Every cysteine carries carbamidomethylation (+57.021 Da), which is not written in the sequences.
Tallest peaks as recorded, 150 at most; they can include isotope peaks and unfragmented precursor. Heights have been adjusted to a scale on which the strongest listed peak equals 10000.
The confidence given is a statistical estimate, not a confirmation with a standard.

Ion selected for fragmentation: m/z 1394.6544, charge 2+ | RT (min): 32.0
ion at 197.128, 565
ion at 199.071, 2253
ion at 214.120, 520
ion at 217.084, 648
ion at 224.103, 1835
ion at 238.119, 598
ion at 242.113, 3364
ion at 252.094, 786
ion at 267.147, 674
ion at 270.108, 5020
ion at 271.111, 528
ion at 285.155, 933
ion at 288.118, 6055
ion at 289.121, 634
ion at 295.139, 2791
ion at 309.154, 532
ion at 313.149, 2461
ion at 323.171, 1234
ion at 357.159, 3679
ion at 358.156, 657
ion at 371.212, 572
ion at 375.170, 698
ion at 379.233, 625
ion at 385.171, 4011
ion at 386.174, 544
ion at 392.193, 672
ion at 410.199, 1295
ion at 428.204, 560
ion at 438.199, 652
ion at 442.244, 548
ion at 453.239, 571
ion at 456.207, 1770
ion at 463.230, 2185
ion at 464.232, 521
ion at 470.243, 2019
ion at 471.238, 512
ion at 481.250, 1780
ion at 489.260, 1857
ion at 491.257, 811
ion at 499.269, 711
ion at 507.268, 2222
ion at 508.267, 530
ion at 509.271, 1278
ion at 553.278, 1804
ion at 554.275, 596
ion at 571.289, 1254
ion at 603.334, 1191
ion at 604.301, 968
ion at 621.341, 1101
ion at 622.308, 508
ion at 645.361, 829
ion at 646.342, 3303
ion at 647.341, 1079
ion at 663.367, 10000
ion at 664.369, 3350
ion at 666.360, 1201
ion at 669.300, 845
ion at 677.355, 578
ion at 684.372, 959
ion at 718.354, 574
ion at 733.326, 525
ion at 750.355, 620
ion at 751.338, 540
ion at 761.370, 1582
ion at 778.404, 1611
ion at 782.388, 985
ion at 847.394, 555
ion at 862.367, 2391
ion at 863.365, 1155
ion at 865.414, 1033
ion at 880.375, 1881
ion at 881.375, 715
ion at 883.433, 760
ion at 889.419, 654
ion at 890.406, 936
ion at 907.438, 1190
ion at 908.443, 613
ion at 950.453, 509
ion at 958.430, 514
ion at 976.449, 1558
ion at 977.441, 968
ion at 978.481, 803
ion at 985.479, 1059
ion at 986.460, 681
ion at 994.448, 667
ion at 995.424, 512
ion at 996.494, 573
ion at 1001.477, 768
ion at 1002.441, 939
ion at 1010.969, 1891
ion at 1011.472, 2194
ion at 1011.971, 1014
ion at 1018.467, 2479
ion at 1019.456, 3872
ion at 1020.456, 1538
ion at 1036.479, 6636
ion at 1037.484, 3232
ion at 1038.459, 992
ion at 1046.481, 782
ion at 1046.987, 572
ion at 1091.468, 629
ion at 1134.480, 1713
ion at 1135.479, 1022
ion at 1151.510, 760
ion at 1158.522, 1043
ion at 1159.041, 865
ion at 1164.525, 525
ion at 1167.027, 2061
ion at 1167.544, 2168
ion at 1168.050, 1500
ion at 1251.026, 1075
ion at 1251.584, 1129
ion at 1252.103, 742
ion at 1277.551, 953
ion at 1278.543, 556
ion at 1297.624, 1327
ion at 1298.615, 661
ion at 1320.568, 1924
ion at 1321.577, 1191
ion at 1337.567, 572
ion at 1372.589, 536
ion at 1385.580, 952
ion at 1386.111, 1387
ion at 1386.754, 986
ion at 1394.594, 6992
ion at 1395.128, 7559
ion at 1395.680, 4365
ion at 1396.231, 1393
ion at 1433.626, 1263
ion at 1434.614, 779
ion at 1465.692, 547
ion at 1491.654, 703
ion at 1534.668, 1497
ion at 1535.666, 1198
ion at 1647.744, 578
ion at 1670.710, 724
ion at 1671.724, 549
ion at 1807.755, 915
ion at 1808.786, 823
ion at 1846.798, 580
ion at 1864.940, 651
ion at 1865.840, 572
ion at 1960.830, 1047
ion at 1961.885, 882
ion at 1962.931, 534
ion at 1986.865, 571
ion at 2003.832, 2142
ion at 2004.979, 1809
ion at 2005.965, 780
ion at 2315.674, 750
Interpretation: (+42.01)-SSAPAPGSAPVCLTLWDEEDFQGRR (confidence 99%)
Modifications: acetylation on the N-terminus; Chemical formula: C120H182N34O41S; Precursor mass error: +0.7 ppm; Intensity explained: 50%; Cleavages seen: 13 of 24; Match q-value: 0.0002; From protein: Beta-crystallin A2 (Cryba2, Q9JJV1); Protein positions: 2-26; Precursor neutral mass: 2787.294 Da
Fragment ions:
y5	663.37
y8	1036.48
b3	288.12
b3-H2O	270.11
b4	385.17
y8-NH3	1019.46
int(PVC)	357.16
int(PGS)	242.11
y5 isotope	664.37
y5-NH3	646.34
y8 isotope	1037.48
y8-H2O	1018.47
int(APGS)	313.15
b2-H2O	199.07
y16 2+ isotope	1011.47
int(PVCL)	470.24
y10-NH3	1320.57
y16 2+	1010.97
int(FQGR)	489.26
int(PGS-H2O)	224.10
b5	456.21
y9-NH3	1134.48
y6	778.40
y6-NH3	761.37
y8-NH3 isotope	1020.46
y12-NH3	1534.67
int(PGSAPV)	509.27
y11-NH3	1433.63
int(PVCLT)	571.29
int(PAPG)	323.17
y12-NH3 isotope	1535.67
y10-NH3 isotope	1321.58
y7	907.44
y5-NH3 isotope	647.34
y20-NH3 2+	1158.52
b10	865.41
y9-NH3 isotope	1135.48
y16 2+ 2nd isotope	1011.97
int(PVCLTL)	684.37
y7-NH3	890.41
y17 2+	1046.48
y9	1151.51
y4-NH3	499.27
int(CLT)	375.17
y7-H2O	889.42
b5-H2O	438.20
b2	217.08
b3 isotope	289.12
y7 isotope	908.44
y17 2+ isotope	1046.99
y3-NH3	371.21
y10	1337.57
int(PV)	197.13
b10-H2O	847.39
b4 isotope	386.17
b3-H2O isotope	271.11

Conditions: Source species: Mus musculus. Experimental condition: strain: C57BL/6J; material: retina; extract: global proteome (no glycan enrichment). The protease used was trypsin. The instrument in this experiment was LTQ Orbitrap Velos; ions were fragmented by HCD.